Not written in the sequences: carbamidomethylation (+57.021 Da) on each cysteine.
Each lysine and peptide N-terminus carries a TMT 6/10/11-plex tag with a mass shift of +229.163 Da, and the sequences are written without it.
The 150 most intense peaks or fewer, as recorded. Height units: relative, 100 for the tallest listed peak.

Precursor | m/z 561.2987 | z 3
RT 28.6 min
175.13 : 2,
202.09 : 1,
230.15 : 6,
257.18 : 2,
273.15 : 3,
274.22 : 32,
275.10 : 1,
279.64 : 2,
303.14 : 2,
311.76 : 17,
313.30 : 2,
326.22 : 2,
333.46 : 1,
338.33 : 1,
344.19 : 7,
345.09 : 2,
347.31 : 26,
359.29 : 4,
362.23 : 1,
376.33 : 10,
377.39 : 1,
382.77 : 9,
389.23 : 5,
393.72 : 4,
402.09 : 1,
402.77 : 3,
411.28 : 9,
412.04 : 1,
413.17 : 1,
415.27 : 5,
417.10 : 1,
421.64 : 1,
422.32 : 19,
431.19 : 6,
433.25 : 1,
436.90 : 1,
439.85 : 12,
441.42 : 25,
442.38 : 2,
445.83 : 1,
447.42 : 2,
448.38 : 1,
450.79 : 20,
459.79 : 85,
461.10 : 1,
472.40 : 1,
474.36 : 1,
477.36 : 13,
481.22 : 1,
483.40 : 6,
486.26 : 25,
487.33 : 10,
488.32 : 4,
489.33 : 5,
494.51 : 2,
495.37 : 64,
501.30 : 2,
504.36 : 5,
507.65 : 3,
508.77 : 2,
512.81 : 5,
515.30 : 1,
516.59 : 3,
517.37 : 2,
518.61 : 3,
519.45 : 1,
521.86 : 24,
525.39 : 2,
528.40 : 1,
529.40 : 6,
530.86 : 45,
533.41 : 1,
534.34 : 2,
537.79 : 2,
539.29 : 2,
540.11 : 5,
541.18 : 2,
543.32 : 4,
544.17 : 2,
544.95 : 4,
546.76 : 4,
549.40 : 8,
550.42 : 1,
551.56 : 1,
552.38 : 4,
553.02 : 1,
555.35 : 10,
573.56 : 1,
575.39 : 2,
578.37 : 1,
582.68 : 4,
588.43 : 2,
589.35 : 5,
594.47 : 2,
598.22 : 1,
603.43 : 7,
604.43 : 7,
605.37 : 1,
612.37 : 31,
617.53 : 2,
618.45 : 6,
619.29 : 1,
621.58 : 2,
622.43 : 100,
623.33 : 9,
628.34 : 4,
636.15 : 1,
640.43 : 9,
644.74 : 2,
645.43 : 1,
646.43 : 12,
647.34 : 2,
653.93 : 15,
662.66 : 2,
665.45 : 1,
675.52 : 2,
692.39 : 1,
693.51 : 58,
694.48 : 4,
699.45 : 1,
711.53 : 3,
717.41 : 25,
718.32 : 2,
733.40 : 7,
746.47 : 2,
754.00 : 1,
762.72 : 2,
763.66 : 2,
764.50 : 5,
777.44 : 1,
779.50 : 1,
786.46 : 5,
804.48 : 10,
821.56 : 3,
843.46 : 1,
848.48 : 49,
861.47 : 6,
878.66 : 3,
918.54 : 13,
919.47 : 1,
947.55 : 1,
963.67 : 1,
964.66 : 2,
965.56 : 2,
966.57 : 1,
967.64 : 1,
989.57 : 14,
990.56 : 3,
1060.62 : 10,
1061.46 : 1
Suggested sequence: EESAASGGAAYT[Dehydrated]K
Est. probability: 90%
Could also be: none
Mods: dehydration on T12
Chemical formula: C67[13C]8H118N16[15N]2O25
Mass error: +1.1 ppm
Explained intensity: 67%
Protein: Thyroid hormone receptor-associated protein 3 (THRAP3, Q9Y2W1)
Protein positions: 334-346
Observed mass: 1680.874 Da
Order taken from the database: E2-S3
Ions assigned:
  622.43 y3
  459.79 b8 2+
  495.37 b9 2+
  693.51 y4
  530.86 b10 2+
  612.37 b11 2+
  347.31 y4 2+
  717.41 b5
  441.42 y2-H2O
  486.26 b9-H2O 2+
  521.86 b10-H2O 2+
  450.79 b8-H2O 2+
  422.32 b7-H2O 2+
  311.76 y3 2+
  989.57 b9
  918.54 b8
  646.43 b4
  439.85 y7 2+
  376.33 y1
  1060.62 b10
  555.35 precursor-H2O 3+
  804.48 b6
  623.33 y3 M+1
  382.77 y5 2+
  411.28 y6 2+
  604.43 y3-H2O
  483.40 y8 2+
  861.47 b7
  764.50 y5
  786.46 b6-H2O
  694.48 y4 M+1
  359.29 b1
  878.66 y7
  821.56 y6
  990.56 b9 M+1
  575.39 b3
  718.32 b5 M+1
  442.38 y2-H2O M+1
  647.34 b4 M+1
  1061.46 b10 M+1
  605.37 y3-H2O M+1
  919.47 b8 M+1
  377.39 y1 M+1

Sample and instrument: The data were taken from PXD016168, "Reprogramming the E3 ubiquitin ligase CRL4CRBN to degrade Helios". The sample was obtained from Homo sapiens. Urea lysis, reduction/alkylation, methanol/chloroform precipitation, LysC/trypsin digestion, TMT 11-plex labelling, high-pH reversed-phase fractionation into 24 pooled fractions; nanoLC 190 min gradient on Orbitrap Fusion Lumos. Experimental condition: run type: fraction series; strain: Jurkat; material: cells; health: T-cell acute lymphoblastic leukemia cell line; time: 4 hours; tmt channels: vehicle (DMSO) x3, ALV1 1 µM, ALV2 1 µM; fraction: 20. The digestion used trypsin. The mass spectrometer used was Orbitrap Fusion Lumos, with CID as the fragmentation method. Fragment masses are of low resolution, good to about 0.5 m/z.